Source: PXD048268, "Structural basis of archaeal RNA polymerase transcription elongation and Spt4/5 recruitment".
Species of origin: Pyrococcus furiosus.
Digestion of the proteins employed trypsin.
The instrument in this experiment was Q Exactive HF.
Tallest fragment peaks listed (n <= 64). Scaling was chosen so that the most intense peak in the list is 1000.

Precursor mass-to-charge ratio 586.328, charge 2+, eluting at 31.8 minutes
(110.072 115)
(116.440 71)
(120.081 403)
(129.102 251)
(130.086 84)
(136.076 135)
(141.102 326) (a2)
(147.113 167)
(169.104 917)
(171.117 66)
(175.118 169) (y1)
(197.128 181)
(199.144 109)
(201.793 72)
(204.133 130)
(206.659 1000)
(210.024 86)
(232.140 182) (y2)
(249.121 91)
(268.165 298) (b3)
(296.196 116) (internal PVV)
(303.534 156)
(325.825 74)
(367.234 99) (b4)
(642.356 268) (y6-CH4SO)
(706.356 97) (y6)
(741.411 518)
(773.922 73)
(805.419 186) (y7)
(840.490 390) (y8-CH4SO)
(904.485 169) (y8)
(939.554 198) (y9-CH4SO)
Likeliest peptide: APVVVM[Oxidation]VVEGR [almost certain]
Modifications: oxidation on M6
Bond coverage: 5 of 10
From protein: Nucleoside diphosphate kinase (ndk, Q8U2A8)
Protein's organism: Pyrococcus furiosus
Observed mass: 1170.641 Da
Residues whose order the peaks leave open: A1-V3, M6-E9